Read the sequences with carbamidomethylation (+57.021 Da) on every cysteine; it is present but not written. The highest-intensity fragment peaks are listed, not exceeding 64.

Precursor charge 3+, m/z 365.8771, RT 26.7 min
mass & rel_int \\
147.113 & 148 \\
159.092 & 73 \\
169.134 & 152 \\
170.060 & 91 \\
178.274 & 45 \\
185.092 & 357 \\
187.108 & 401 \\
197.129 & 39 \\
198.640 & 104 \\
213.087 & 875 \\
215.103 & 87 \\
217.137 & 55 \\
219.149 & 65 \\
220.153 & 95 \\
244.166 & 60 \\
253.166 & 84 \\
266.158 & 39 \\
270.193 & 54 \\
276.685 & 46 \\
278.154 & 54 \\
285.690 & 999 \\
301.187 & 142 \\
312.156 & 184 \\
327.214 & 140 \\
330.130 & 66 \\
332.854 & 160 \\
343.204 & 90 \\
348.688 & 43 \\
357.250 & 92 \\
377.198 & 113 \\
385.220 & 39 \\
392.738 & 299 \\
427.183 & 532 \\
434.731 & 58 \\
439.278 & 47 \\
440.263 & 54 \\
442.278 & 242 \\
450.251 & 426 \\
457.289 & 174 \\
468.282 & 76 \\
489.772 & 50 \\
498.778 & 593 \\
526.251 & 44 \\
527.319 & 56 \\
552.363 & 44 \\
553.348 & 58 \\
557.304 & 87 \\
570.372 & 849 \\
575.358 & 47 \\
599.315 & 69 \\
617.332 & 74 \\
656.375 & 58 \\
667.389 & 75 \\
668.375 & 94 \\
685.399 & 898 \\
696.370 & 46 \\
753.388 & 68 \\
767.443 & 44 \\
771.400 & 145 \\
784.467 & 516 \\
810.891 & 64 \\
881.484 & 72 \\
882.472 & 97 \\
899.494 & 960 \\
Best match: VPDVDIRGPK
Confidence: 0.99
Mods: none
Molecular formula: C48H82N14O15
Monoisotopic mass: 1094.6084 Da
Backbone bonds with an ion: 9 of 9
From protein: Neuroblast differentiation-associated protein AHNAK (AHNAK, Q09666)
Taxon: Homo sapiens
Neutral mass: 1094.609 Da
Fragment ions: 147.113: y_1 | 244.166: y_2 | 301.187: y_3 | 457.289: y_4 | 570.372: y_5 | 285.690: y_5^2 | 685.399: y_6 | 343.204: y_6^2 | 784.467: y_7 | 392.738: y_7^2 | 899.494: y_8 | 450.251: y_8^2 | 498.778: y_9^2 | 332.854: y_9^3 | 197.129: b_2 | 312.156: b_3 | 526.251: b_5 | 439.278: y_4-H2O | 440.263: y_4-NH3 | 553.348: y_5-NH3 | 667.389: y_6-H2O | 668.375: y_6-NH3 | 767.443: y_7-NH3 | 881.484: y_8-H2O | 882.472: y_8-NH3 | 489.772: y_9-H2O^2 | 169.134: a_2 | 185.092: int. PD-CO | 187.108: int. DV-CO | 213.087: int. PD | 215.103: int. DV | 270.193: int. IR | 327.214: int. IRG | 330.130: int. DVD | 385.220: int. DIR | 427.183: int. PDVD | 696.370: int. PDVDIR

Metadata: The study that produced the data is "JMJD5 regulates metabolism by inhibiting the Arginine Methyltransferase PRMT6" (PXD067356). The study covers Homo sapiens and Mus musculus. Recorded for this sample: genotype: JMJD5 wild type. Digestion protease: trypsin. The measurements used Orbitrap Fusion Lumos as the mass spectrometer and HCD for fragmentation.